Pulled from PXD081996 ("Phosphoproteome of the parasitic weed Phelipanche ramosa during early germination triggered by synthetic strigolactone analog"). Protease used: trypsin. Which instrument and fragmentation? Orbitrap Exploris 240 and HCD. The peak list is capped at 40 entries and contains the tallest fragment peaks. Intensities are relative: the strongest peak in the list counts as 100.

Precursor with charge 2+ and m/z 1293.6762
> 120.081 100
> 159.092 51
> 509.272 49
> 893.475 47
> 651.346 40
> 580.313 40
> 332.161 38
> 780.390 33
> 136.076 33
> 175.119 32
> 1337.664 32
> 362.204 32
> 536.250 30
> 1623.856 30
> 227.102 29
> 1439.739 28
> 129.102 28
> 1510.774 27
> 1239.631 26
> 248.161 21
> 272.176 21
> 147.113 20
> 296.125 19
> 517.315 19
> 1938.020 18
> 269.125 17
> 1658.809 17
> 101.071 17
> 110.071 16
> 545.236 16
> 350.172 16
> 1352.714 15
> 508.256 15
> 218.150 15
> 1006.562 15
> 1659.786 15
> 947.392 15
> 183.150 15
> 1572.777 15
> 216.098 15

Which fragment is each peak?
101.071,imm. Q
120.081,imm. F
129.102,y1-H2O
136.076,imm. Y
147.113,y1
159.092,imm. W
218.150,y2
332.161,b3-H2O
350.172,b3
508.256,a4
517.315,y4
536.250,b4
1239.631,y10
1352.714,y11
1439.739,y12
1510.774,y13
1623.856,y14
1938.020,y18

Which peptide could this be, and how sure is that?
1) YSVWIGGSILASLSTFQQMWIAK (secure)

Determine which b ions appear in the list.
b3 and b4.

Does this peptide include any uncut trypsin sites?
Zero.

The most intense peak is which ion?
At m/z 120.081: imm. F, corresponding to the immonium ion of phenylalanine.

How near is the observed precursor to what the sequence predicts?
m/z calculated: 1293.6749. Resulting error: +1.0 ppm.